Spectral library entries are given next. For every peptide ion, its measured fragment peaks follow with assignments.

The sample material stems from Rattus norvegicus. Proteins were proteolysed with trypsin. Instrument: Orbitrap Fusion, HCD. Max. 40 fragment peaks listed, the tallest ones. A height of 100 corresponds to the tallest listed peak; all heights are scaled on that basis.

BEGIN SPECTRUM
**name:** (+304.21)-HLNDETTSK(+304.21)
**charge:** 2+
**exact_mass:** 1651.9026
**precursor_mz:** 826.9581
MZ, RelativeIntensity, label
173.500, 22, 
230.170, 34, 
232.177, 8, 
233.180, 16, 
248.193, 6, 
305.214, 36, cleaved tag
388.288, 8, 
414.278, 46, a1
442.273, 100, b1
451.320, 29, y1
527.362, 13, a2
538.352, 31, y2
555.357, 33, b2
639.399, 21, y3
669.400, 19, b3
740.447, 23, y4
784.427, 50, b4
817.953, 8, p-H2O++
851.479, 7, y5-H2O
869.489, 26, y5
885.474, 9, a5
913.469, 21, b5
984.516, 11, y6
996.506, 8, b6-H2O
1014.515, 8, b6
1097.554, 7, b7-H2O
1098.556, 21, y7
1184.585, 6, b8-H2O
1202.590, 6, b8
1211.643, 26, y8
1220.608, 8, 
1348.700, 11, 
1423.742, 6, 
1474.751, 7, 
1480.771, 10, 
1491.772, 23, 
1492.772, 26, 
1493.775, 27, 
1495.786, 23, 
1497.791, 36, 
END SPECTRUM
Reliability: 99%

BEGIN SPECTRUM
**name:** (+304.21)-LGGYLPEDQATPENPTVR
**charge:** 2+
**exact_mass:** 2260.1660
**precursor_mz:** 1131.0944
MZ, RelativeIntensity, label
173.501, 13, 
175.119, 37, y1
227.103, 12, internal-PE
230.170, 28, 
233.180, 10, 
305.214, 45, cleaved tag
341.145, 14, internal-PEN
342.130, 10, internal-PED
390.303, 45, a1
418.298, 83, b1
451.319, 13, 
455.261, 15, y4-NH3
472.288, 35, y4
475.319, 26, b2
532.341, 42, b3
569.304, 19, y5-NH3
586.330, 48, y5
667.409, 43, a4
695.404, 100, b4
780.493, 22, a5
791.501, 13, 
795.399, 10, y7-NH3
808.488, 80, b5
812.426, 47, y7
913.473, 12, y8
975.587, 35, 
984.510, 12, y9
1088.670, 19, 
1095.551, 9, y10-NH3
1096.545, 14, 
1112.568, 52, y10
1113.571, 57, y10 M+1
1149.610, 16, b8
1150.612, 17, b8 M+1
1227.594, 9, y11
1228.599, 11, y11 M+1
1453.690, 33, y13
1454.693, 70, 
1567.773, 11, 
1844.883, 13, 
END SPECTRUM
Reliability: 99%

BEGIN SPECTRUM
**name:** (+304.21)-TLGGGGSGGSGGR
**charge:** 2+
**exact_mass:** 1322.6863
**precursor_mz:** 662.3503
MZ, RelativeIntensity, label
158.093, 28, y1-NH3
175.119, 36, y1
215.114, 11, y2-NH3
230.170, 25, 
233.181, 11, 
272.136, 15, y3-NH3
289.162, 8, y3
305.215, 18, cleaved tag
359.168, 9, y4-NH3
362.236, 10, 
376.194, 6, y4
378.268, 12, a1
388.252, 6, 
406.263, 50, b1
408.731, 6, 
433.216, 7, y5
473.211, 8, y6-NH3
490.237, 11, y6
519.347, 17, b2
576.368, 11, b3
633.390, 8, b4
653.346, 12, p-H2O++
691.312, 7, y9
747.433, 9, b6
748.334, 11, y10
788.329, 7, y11-NH3
805.356, 33, y11
918.439, 31, y12
1019.487, 13, 
1091.522, 8, 
1094.531, 15, 
1145.538, 14, 
1148.548, 9, 
1149.549, 11, 
1150.555, 12, 
1151.555, 14, 
1162.558, 52, 
1163.558, 100, 
1166.570, 72, 
1168.576, 87, 
END SPECTRUM
Reliability: 99%

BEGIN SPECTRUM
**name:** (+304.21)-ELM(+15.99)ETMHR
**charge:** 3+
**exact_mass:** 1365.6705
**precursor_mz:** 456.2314
MZ, RelativeIntensity, label
120.081, 5, 
156.077, 7, 
156.592, 4, y2++
158.092, 6, y1-NH3
173.498, 3, 
175.119, 34, y1
197.128, 3, 
215.139, 4, 
230.170, 3, 
252.145, 7, 
269.107, 3, internal-MH
279.163, 4, 
295.151, 9, y2-NH3
305.215, 16, cleaved tag
312.178, 19, y2
321.209, 6, 
323.225, 3, 
366.217, 4, 
369.199, 4, 
395.215, 6, 
404.283, 6, 
406.262, 19, a1
433.254, 4, 
434.257, 100, b1
443.218, 10, y3
451.320, 6, 
496.263, 14, 
501.335, 3, 
519.346, 11, a2
522.357, 3, 
529.331, 5, b2-H2O
544.266, 11, y4
547.341, 52, b2
560.261, 4, 
607.295, 7, 
625.305, 16, 
655.298, 6, y5-H2O
673.308, 8, y5
678.382, 5, 
756.345, 8, y6-CH4SO
END SPECTRUM
Reliability: 98%

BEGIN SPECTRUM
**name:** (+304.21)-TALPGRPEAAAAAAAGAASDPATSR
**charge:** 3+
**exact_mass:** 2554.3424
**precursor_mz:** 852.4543
MZ, RelativeIntensity, label
169.097, 2, internal-PA
175.119, 6, y1
230.170, 2, 
270.145, 2, internal-PAT
294.156, 3, 
298.140, 2, internal-PEA
346.172, 2, y3-NH3
406.262, 3, b1
450.783, 4, b6++
477.299, 5, b2
487.262, 2, 
513.278, 4, y5-H2O
514.262, 6, y5-NH3
531.288, 100, y5
563.830, 2, b8++
590.383, 9, b3
626.354, 1, b10-NH3++
670.386, 3, b11++
705.905, 6, b12++
741.423, 7, b13++
776.942, 8, b14++
812.461, 5, b15++
840.971, 6, b16++
876.490, 4, b17++
883.531, 3, b6-NH3
912.008, 2, b18++
932.443, 3, y10
983.490, 2, y22++
1003.480, 3, y11
1013.038, 13, b20++
1074.517, 2, y12
1145.554, 2, y13
1197.609, 4, 
1198.110, 8, 
1435.692, 2, 
1655.800, 2, y19
1863.932, 2, 
1864.932, 3, 
1867.942, 2, 
1869.948, 4, 
END SPECTRUM
Reliability: 99%